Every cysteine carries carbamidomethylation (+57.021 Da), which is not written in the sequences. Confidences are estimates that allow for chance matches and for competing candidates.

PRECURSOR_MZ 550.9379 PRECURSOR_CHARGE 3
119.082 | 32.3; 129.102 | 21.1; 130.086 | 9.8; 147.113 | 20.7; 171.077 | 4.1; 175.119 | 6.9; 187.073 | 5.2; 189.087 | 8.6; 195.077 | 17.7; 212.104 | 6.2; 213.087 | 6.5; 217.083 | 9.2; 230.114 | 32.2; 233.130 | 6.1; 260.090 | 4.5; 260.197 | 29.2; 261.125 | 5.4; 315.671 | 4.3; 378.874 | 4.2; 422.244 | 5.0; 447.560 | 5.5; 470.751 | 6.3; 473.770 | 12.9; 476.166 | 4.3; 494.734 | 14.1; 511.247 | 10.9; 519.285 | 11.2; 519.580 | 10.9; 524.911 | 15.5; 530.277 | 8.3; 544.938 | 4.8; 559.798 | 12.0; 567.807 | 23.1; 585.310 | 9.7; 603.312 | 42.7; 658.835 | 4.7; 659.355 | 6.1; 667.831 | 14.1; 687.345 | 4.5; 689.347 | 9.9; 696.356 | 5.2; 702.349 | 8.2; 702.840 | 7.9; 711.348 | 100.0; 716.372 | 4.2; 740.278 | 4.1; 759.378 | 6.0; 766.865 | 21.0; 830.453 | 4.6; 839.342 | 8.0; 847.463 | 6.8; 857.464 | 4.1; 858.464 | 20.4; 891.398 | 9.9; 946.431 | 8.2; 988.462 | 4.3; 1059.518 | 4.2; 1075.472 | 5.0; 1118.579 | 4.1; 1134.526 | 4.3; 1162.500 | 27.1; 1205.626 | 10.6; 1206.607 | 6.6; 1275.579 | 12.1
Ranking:
1. TQSESGDVSRNTELK | 0.99
PTMs: none; Elemental formula: C65H111N21O29; Calculated monoisotopic mass: 1649.7857 Da; Error: +3.8 ppm; Bond coverage: 8 of 14; Source protein: Lysine-specific demethylase 5A (KDM5A, P29375); Measured neutral mass: 1649.792 Da
Assignments: 129.102 -> y1-18; 130.086 -> y1-17; 147.113 -> y1; 189.087 -> internal SE-28; 212.104 -> b2-18; 213.087 -> b2-17; 217.083 -> internal SE; 230.114 -> b2; 260.090 -> internal SGD; 260.197 -> y2; 473.770 -> y8(2+); 544.938 -> precursor-18(3+); 559.798 -> y10(2+); 603.312 -> y11(2+); 667.831 -> y12(2+); 702.349 -> y13-18(2+); 702.840 -> y13-17(2+); 711.348 -> y13(2+); 766.865 -> y14-17(2+); 847.463 -> y7; 1118.579 -> y10

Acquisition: Species: Homo sapiens. Recorded for this sample: strain: U2OS; treatment: hydroxyurea; time: 2 h; extract: His10-SUMO-2 conjugate purification (denaturing). The peptides result from digestion with trypsin. Precursors were fragmented using HCD.